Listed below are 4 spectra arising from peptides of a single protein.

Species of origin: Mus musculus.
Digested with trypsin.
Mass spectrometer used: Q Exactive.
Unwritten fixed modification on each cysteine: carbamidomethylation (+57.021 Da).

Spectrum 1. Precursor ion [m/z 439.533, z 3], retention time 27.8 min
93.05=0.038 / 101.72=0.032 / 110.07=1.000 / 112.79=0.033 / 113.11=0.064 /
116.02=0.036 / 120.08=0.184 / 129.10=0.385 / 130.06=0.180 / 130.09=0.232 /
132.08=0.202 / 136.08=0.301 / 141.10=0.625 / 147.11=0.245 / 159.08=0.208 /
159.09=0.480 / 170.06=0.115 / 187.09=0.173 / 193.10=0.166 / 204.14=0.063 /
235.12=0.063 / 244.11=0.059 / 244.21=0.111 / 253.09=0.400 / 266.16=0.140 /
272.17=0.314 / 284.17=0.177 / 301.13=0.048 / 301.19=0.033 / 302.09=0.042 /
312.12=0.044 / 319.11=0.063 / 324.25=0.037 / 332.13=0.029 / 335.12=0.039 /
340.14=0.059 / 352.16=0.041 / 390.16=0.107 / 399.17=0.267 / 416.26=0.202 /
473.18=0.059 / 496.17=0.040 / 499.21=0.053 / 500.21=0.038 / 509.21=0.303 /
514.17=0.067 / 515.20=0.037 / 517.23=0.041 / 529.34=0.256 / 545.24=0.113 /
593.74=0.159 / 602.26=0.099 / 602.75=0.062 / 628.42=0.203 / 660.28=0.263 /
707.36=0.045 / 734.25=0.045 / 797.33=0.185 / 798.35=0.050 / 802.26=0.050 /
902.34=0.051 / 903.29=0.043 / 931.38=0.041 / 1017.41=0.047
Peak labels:
110.07: immonium H
159.09: immonium W
253.09: internal-HD
129.10: y1-H2O
272.17: a2
509.21: y8^2+
136.08: immonium Y
399.17: y6^2+
660.28: y5
147.11: y1
130.09: y1-NH3
797.33: y6
284.17: y2
593.74: y9-NH3^2+
266.16: y2-H2O
545.24: y4
390.16: y6-H2O^2+
602.26: y9^2+
514.17: internal-HDCT
473.18: internal-GYHD
244.11: internal-WG
301.13: internal-YH
1017.41: y8
500.21: y8-H2O^2+
Potential peptides:
1. LWGYHDCTHK (near certain, 99%)

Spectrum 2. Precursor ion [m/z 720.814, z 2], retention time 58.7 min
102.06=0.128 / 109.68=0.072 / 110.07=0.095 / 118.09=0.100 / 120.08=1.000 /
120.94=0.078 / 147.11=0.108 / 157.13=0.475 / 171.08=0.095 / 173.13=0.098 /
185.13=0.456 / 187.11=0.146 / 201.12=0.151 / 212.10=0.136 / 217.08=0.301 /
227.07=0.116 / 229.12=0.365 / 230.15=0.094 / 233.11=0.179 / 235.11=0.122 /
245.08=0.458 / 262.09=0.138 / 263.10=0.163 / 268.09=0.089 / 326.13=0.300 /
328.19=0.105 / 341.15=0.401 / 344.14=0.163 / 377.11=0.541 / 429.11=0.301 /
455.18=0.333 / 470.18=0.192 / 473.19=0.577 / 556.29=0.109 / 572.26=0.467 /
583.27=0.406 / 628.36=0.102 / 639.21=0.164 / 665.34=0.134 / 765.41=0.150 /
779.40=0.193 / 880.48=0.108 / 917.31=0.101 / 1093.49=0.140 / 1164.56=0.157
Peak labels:
120.08: immonium F
473.19: b4
377.11: internal-CTD
572.26: b5
245.08: b2
229.12: internal-VE
455.18: b4-H2O
217.08: a2
326.13: b3-H2O
233.11: y2
344.14: b3
263.10: internal-DF
201.12: internal-VE-CO
262.09: internal-CT
102.06: a1
235.11: internal-DF-CO
227.07: b2-H2O
328.19: internal-VEV
118.09: y1
Potential peptides:
1. EDVEVICTDFDV (near certain, 99%)

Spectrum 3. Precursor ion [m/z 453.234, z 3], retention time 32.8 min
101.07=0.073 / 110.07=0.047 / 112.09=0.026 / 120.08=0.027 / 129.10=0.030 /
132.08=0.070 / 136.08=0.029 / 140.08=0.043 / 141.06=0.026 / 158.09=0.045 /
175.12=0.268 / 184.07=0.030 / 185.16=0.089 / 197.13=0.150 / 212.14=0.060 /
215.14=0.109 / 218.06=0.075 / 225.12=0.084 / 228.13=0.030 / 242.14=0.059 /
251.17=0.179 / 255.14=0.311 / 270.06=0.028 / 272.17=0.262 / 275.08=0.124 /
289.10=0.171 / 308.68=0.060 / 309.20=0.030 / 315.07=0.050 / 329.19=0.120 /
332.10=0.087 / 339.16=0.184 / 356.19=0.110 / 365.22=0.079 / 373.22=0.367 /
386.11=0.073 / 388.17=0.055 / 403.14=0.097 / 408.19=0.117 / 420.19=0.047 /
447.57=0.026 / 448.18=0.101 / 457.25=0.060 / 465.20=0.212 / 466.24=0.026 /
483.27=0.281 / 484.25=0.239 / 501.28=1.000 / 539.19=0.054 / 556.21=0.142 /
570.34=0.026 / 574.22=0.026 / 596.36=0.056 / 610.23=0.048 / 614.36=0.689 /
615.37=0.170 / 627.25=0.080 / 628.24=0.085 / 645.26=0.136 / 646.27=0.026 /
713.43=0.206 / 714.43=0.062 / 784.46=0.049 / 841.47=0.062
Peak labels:
501.28: y4
614.36: y5
373.22: y3
255.14: y2-NH3
483.27: y4-H2O
175.12: y1
272.17: y2
484.25: y4-NH3
713.43: y6
339.16: b3-H2O
556.21: b5-H2O
645.26: b6
275.08: internal-NC
356.19: y3-NH3
215.14: a2
403.14: internal-NCGA
332.10: internal-NCG
628.24: b6-NH3
225.12: b2-H2O
627.25: b6-H2O
218.06: internal-CG
101.07: immonium Q
841.47: y8
242.14: y4-H2O^2+
596.36: y5-H2O
784.46: y7
158.09: y1-NH3
228.13: internal-LN
574.22: b5
112.09: immonium R-NH3
Potential peptides:
1. ELNCGAVIQTPR (near certain, 99%)

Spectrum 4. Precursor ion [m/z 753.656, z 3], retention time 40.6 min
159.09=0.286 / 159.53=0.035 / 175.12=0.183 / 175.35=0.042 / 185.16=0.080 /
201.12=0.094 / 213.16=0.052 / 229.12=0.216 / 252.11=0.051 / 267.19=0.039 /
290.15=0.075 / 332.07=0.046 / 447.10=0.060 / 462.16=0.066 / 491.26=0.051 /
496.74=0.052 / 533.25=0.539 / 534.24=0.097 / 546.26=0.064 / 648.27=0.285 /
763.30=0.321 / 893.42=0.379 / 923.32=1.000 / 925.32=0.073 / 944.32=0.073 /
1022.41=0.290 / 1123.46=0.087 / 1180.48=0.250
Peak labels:
923.32: y7
533.25: y4
893.42: b8
763.30: y6
1022.41: y8
159.09: immonium W
648.27: y5
1180.48: y10
229.12: b2
175.12: y1
201.12: a2
1123.46: y9
290.15: y2
462.16: y7^2+
252.11: internal-HN
Potential peptides:
1. VEVEHNGQWGTVCDDGWDR (near certain, 99%)

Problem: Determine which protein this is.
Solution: CD5 antigen-like (Cd5l, Q9QWK4).

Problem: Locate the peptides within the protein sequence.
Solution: VEVEHNGQWGTVCDDGWDR (40-58), ELNCGAVIQTPR (67-78), LWGYHDCTHK (331-340), EDVEVICTDFDV (341-352).

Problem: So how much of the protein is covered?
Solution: Coverage by residue: 53 of 352 (15%).